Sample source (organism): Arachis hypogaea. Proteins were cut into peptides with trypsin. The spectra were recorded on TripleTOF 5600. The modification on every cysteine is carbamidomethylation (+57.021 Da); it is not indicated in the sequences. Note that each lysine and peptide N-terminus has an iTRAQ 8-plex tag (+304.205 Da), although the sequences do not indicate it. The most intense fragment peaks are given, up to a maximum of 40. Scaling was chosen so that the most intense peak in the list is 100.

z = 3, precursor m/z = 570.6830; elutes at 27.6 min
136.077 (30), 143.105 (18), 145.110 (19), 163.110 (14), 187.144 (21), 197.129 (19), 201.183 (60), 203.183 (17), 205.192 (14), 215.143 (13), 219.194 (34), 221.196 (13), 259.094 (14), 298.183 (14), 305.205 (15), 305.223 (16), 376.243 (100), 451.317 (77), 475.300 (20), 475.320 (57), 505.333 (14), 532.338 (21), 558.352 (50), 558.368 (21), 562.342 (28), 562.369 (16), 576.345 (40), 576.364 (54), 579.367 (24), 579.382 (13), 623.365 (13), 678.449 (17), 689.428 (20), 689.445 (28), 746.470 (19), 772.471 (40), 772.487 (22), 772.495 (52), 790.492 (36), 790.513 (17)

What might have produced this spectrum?
AVTITLEVQK, probability 99%

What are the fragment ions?
b1 at 376.243, y1 at 451.317, b2 at 475.320, b3 at 576.364, b3-H2O at 558.352, b5 at 790.492, b4 at 689.445, y2-NH3 at 562.342, b5-H2O at 772.487, y3 at 678.449, y2 at 579.382

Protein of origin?
Serine hydroxymethyltransferase (Ahy_B03g061764, A0A444ZRW6), residues 418 to 427 (other genes whose proteins hold it: 2).

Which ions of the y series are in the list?
y1, y2 and y3.

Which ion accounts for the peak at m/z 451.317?
The ion at m/z 451.317 is y1, corresponding to the last residue (K), charge 1+.